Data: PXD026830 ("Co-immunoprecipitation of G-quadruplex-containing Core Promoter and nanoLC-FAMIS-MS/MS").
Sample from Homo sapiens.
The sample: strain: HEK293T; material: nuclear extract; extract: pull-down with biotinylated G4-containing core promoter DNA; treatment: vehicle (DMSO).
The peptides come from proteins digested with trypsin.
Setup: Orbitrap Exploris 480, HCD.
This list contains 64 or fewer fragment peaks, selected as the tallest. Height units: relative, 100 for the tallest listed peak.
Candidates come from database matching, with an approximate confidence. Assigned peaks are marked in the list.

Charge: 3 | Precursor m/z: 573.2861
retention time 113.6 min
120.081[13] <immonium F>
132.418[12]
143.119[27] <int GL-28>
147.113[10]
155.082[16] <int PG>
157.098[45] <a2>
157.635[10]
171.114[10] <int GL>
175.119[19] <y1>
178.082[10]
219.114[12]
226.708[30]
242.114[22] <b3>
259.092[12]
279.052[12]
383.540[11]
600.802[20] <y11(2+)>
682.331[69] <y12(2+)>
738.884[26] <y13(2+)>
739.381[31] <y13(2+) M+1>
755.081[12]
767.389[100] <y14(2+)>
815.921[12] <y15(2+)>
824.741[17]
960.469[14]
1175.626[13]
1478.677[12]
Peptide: SPGLYFLTAGDQGTLR + a sodium ion in place of a proton (+21.982 Da) (site open) (low)